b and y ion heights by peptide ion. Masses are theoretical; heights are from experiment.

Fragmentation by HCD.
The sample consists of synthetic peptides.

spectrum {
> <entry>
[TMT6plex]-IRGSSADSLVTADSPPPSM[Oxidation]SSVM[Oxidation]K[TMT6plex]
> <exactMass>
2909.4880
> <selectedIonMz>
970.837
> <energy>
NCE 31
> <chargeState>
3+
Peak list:
[376.2757,300] "y1"|[458.7561,1500] "b7(2+)"|[502.2721,400] "b8(2+)"|[523.3112,300] "y2"|[558.8141,1300] "b9(2+)"|[564.2855,400] "y8(2+)"|[608.3484,2300] "b10(2+)"|[612.8119,2400] "y9(2+)"
[622.3796,200] "y3"|[658.8722,1600] "b11(2+)"|[661.3383,10000] "y10(2+)"|[694.3907,900] "b12(2+)"|[704.8543,600] "y11(2+)"|[709.4116,300] "y4"|[751.9042,5498] "b13(2+)"|[795.4202,4900] "b14(2+)"
[796.4436,700] "y5"|[843.9467,1700] "b15(2+)"|[848.4102,100] "y14(2+)"|[892.4730,500] "b16(2+)"|[916.5049,1000] "b7"|[943.4790,700] "y6"|[984.5154,200] "b18(2+)"|[1003.5370,200] "b8"
[1030.5110,200] "y7"|[1116.6211,600] "b9"|[1127.5638,1300] "y8"|[1215.6895,1000] "b10"|[1224.6166,2900] "y9"|[1316.7372,300] "b11"|[1321.6693,1600] "y10"|[1387.7743,400] "b12"
[1408.7014,600] "y11"|[1502.8011,1899] "b13"|[1523.7283,300] "y12"|[1589.8333,2800] "b14"|[1594.7654,100] "y13"
}

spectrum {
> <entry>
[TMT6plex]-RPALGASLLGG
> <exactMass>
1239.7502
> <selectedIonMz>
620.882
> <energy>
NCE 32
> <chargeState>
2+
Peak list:
[133.0608,300] "y2"|[246.1448,900] "y3"|[362.7370,100] "b5(2+)"|[386.2713,500] "b1"|[398.2556,300] "b6(2+)"|[441.7716,3701] "b7(2+)"|[498.3136,10000] "b8(2+)"|[554.3612,300] "b3"
[554.8557,8301] "b9(2+)"|[583.3664,2900] "b10(2+)"|[667.4453,200] "b4"|[724.4667,100] "b5"|[795.5038,300] "b6"|[855.4935,100] "y10"|[882.5359,1500] "b7"|[995.6199,2600] "b8"
[1108.7040,200] "b9"
}

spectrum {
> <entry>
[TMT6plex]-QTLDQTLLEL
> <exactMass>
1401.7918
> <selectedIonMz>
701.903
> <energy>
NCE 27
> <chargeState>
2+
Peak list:
[132.1019,364] "y1"|[261.1445,2364] "y2"|[358.2288,182] "b1"|[374.2286,2000] "y3"|[487.3126,182] "y4"|[687.3875,1818] "b4"|[815.4460,2546] "b5"|[916.4937,7999] "b6"
[1029.5778,10000] "b7"|[1142.6619,5636] "b8"|[1271.7045,364] "b9"
}

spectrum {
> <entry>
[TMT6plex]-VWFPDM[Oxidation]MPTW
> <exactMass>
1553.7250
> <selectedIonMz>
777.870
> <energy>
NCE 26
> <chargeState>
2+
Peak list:
[205.0972,400] "y1"|[306.1448,700] "y2"|[329.2386,500] "b1"|[403.1976,4700] "y3"|[515.3179,600] "b2"|[534.2381,300] "y4"|[662.3864,2800] "b3"|[874.4661,1801] "b5"
[893.3532,600] "y7"|[1021.5015,1700] "b6"|[1040.4216,200] "y8"|[1152.5420,10000] "b7"|[1350.6423,300] "b9"
}

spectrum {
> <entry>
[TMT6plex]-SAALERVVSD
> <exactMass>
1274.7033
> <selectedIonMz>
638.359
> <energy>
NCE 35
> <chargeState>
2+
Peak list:
[134.0448,400] "y1"|[221.0768,3201] "y2"|[317.2022,3201] "b1"|[320.1452,700] "y3"|[388.2393,1899] "b2"|[429.2558,9199] "b6(2+)"|[459.2765,3899] "b3"|[478.7899,2200] "b7(2+)"
[528.3242,4399] "b8(2+)"|[571.8402,6499] "b9(2+)"|[572.3605,10000] "b4"|[575.3148,3601] "y5"|[701.4031,3401] "b5"|[704.3574,700] "y6"|[817.4414,900] "y7"|[888.4785,1600] "y8"
[956.5726,200] "b7"|[959.5156,2300] "y9"
}

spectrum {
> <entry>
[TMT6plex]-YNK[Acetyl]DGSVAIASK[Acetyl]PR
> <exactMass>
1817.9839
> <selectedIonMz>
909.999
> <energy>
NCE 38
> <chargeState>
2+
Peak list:
[175.1190,1300] "y1"|[272.1717,3301] "y2"|[393.2336,4299] "b1"|[442.2773,900] "y3"|[507.2765,2600] "b2"|[518.2690,300] "b7(2+)"|[529.3093,1100] "y4"|[553.7876,400] "b8(2+)"
[600.3464,1899] "y5"|[610.3297,100] "b9(2+)"|[677.3820,1899] "b3"|[713.4304,800] "y6"|[784.4676,1400] "y7"|[792.4089,6001] "b4"|[849.4304,600] "b5"|[883.5359,600] "y8"
[936.4624,1801] "b6"|[970.5680,600] "y9"|[1027.5895,10000] "y10"|[1035.5309,1400] "b7"|[1106.5680,2500] "b8"|[1142.6165,2500] "y11"|[1219.6520,1000] "b9"|[1290.6891,600] "b10"
[1312.7219,700] "y12"|[1377.7212,500] "b11"|[1426.7649,1200] "y13"|[1547.8267,200] "b12"
}

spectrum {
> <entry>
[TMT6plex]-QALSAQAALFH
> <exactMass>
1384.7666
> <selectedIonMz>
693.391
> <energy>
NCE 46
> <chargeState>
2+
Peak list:
[156.0768,10000] "y1"|[303.1452,1300] "y2"|[358.2288,2700] "b1"|[429.2659,3401] "b2"|[542.3500,2700] "b3"|[629.3820,3000] "b4"|[700.4191,1700] "b5"|[828.4777,1899] "b6"
[899.5148,1000] "b7"|[970.5519,400] "b8"
}

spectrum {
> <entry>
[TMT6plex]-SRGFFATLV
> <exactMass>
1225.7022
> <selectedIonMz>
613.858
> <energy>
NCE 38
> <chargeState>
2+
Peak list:
[118.0863,800] "y1"|[231.1703,2700] "y2"|[317.2022,200] "b1"|[332.2180,100] "y3"|[339.2003,400] "b4(2+)"|[412.7345,1500] "b5(2+)"|[448.2530,3899] "b6(2+)"|[473.3033,400] "b2"
[498.7769,10000] "b7(2+)"|[530.3248,100] "b3"|[555.3189,3701] "b8(2+)"|[677.3932,200] "b4"|[824.4617,700] "b5"|[895.4988,1300] "b6"|[996.5464,2200] "b7"|[1109.6305,200] "b8"
}

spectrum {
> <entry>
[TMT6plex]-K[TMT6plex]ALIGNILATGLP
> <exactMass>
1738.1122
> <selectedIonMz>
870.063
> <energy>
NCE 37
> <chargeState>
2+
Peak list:
[116.0706,600] "y1"|[229.1547,200] "y2"|[528.3525,7100] "b6(2+)"|[584.8945,10000] "b7(2+)"|[587.4281,400] "b1"|[641.4366,7998] "b8(2+)"|[658.4652,300] "b2"|[676.9551,4299] "b9(2+)"
[727.4789,1000] "b10(2+)"|[755.9897,800] "b11(2+)"|[771.5493,500] "b3"|[884.6334,500] "b4"|[941.6548,200] "b5"|[1055.6978,900] "b6"|[1168.7819,700] "b7"|[1281.8658,500] "b8"
[1352.9030,200] "b9"|[1510.9722,100] "b11"
}

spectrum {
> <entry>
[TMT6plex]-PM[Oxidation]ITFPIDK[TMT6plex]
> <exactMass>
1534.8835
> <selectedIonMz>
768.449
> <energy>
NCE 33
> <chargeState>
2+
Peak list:
[327.2230,100] "b1"|[376.2757,10000] "y1"|[474.2584,900] "b2"|[491.3027,1100] "y2"|[587.3424,700] "b3"|[604.3867,200] "y3"|[688.3901,700] "b4"|[701.4395,3601] "y4"
[835.4586,700] "b5"|[848.5079,1000] "y5"|[949.5556,800] "y6"|[1045.5953,100] "b7"|[1062.6396,300] "y7"|[1160.6223,500] "b8"
}

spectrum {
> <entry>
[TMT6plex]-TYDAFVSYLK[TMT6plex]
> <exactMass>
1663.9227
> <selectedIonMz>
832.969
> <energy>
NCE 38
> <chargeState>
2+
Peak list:
[331.2179,2800] "b1"|[376.2757,5400] "y1"|[489.3598,3000] "y2"|[494.2812,1300] "b2"|[609.3082,10000] "b3"|[652.4232,2200] "y3"|[680.3453,4199] "b4"|[739.4551,4399] "y4"
[827.4137,5098] "b5"|[838.5236,2100] "y5"|[926.4821,2900] "b6"|[985.5920,1300] "y6"|[1013.5141,1899] "b7"|[1056.6292,2800] "y7"|[1171.6560,900] "y8"|[1176.5775,700] "b8"
[1289.6615,600] "b9"|[1334.7194,800] "y9"
}

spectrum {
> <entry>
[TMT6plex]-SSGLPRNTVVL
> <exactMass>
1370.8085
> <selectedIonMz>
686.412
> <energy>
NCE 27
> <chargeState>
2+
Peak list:
[231.1703,1000] "y2"|[317.2022,1100] "b1"|[404.2343,500] "b2"|[414.2505,1100] "b6(2+)"|[461.2557,200] "b3"|[471.2719,800] "b7(2+)"|[521.7958,800] "b8(2+)"|[571.3300,4199] "b9(2+)"
[574.3398,1600] "b4"|[620.8642,10000] "b10(2+)"|[798.4832,600] "y7"|[1055.6207,300] "y10"|[1141.6527,200] "b9"
}